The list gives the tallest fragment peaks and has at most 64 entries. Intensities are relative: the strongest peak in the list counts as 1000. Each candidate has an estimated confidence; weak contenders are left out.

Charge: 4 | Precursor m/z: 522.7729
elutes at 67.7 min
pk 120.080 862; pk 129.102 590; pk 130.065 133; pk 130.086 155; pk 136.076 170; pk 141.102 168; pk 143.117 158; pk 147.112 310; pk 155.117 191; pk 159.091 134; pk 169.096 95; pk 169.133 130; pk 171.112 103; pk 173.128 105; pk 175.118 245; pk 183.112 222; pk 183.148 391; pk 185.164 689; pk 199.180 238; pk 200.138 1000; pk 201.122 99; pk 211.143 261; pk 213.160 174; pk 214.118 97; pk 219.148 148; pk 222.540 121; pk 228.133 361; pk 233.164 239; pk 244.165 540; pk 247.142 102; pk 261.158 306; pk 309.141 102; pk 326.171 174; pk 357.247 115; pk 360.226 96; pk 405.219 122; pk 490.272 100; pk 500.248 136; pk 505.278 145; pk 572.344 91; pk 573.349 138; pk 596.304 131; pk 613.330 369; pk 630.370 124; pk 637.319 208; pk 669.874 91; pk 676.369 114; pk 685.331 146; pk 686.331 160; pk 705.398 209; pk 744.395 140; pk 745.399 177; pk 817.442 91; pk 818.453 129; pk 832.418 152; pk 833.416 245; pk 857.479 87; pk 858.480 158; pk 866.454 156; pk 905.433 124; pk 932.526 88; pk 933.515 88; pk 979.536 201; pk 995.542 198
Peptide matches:
1) KQENLMPAVHWWQPVPK: high
Elemental formula: C98H146N26O23S
Mass error: -7.2 ppm
Matched intensity: 24%
Backbone bonds with an ion: 4 of 16
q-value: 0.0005
Source protein: Inactive C-alpha-formylglycine-generating enzyme 2 (Sumf2, Q8BPG6)
Species: Mus musculus
Stretches of unproven order: K1-N4, M6-V15
Identified fragments:
120.080: b2-H2O²⁺
129.102: y1-H2O
244.165: y2
613.330: b5
147.112: y1
130.086: y1-NH3
500.248: b4
159.091: Imm-W
596.304: b5-NH3

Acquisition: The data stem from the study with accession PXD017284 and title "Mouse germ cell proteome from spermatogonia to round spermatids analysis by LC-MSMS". The sample analysed here came from Mus musculus. The sample: material: male germ cells; fraction: fraction 5. Proteins were proteolysed with trypsin. Mass spectrometer Q Exactive HF, fragmentation HCD.